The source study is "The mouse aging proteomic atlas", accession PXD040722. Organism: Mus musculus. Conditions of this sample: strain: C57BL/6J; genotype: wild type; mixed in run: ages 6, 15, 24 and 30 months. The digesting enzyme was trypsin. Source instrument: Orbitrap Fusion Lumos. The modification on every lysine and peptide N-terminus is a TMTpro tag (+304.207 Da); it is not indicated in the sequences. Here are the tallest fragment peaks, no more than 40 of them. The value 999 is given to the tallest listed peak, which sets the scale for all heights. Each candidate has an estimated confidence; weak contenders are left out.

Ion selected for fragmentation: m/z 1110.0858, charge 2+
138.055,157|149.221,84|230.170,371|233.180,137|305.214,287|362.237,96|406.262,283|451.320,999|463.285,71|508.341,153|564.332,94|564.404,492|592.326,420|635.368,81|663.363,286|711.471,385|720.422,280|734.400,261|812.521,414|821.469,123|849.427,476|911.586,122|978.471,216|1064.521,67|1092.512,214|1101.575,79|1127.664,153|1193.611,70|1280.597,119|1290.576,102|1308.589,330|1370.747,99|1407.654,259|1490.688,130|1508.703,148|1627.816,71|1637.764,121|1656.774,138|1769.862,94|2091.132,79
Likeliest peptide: TGEAADENSEVTFIK, very high, 99%
Modifications: only the fixed ones
Matched intensity: 78%
Cleavages seen: 13 of 14
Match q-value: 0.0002
Assigned peaks:
305.214  whole tag
406.262  b1
451.320  y1
463.285  b2
564.332  y7++
564.404  y2
592.326  b3
635.368  a4
663.363  b4
711.471  y3
734.400  b5
812.521  y4
849.427  b6
911.586  y5
978.471  b7
1064.521  a8
1092.512  b8
1101.575  precursor-NH3++
1127.664  y7
1280.597  a10
1290.576  b10-H2O
1308.589  b10
1370.747  y9
1407.654  b11
1490.688  b12-H2O
1508.703  b12
1637.764  b13-H2O